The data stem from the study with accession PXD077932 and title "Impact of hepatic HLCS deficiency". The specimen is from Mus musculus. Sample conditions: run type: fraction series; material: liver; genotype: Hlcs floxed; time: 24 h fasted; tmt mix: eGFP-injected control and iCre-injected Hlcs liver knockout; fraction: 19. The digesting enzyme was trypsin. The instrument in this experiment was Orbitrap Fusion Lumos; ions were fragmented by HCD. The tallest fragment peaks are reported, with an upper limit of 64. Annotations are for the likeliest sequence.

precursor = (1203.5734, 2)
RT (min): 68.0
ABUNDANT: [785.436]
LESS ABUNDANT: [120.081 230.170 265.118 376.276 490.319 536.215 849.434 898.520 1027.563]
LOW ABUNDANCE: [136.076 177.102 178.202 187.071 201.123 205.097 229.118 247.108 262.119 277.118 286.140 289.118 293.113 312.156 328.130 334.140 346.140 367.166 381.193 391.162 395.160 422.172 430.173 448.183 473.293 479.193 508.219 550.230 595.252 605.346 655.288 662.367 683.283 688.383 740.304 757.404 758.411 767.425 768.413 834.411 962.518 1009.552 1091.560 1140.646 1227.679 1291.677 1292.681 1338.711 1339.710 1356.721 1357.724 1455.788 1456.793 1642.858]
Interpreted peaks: y1 +K[TMT6plex] (376.28); y2 +N (490.32); y3 +D (605.35); y5 +PM[Oxidation] (849.43); y6 +L (962.52); y7 +E (1091.56); y9 +SI (1291.68); b2 +EY (293.11); y2-NH3 (473.29); y4-CH4SO (688.38); y5-CH4SO (785.44); y6-CH4SO (898.52); y7-CH4SO (1027.56); y8-CH4SO (1140.65); y9-CH4SO (1227.68); y10-CH4SO (1356.72); y11-CH4SO (1455.79); b3-H2O (422.17); b4-H2O (479.19); b5-H2O (536.22); b6-H2O (683.28); b7-H2O (740.30); a2 (265.12); FGG internal (262.12); GEV internal (286.14); FGE internal (334.14); GFGE internal (391.16); imm(F) (120.08); imm(Y) (136.08); intact tag (230.17); y9 isotope (1292.68); y10-CH4SO isotope (1357.72); y11-CH4SO isotope (1456.79)
Proposed peptides:
1) EYFGGFGEVESIELPM[Oxidation]DNK[TMT6plex], probability 85%
2) something unlisted, probability 15%
Modified residues: oxidation on M16 and a TMT 6/10/11-plex tag on K19; Chemical formula: C105[13C]4H161N22[15N]O36S; Error: +0.9 ppm; Share of listed intensity explained: 79%; Cleavages seen: 8 of 18; Neutral mass: 2405.132 Da; Order not shown by the fragments: E1-Y2, F3-E10, S11-I12, P15-M16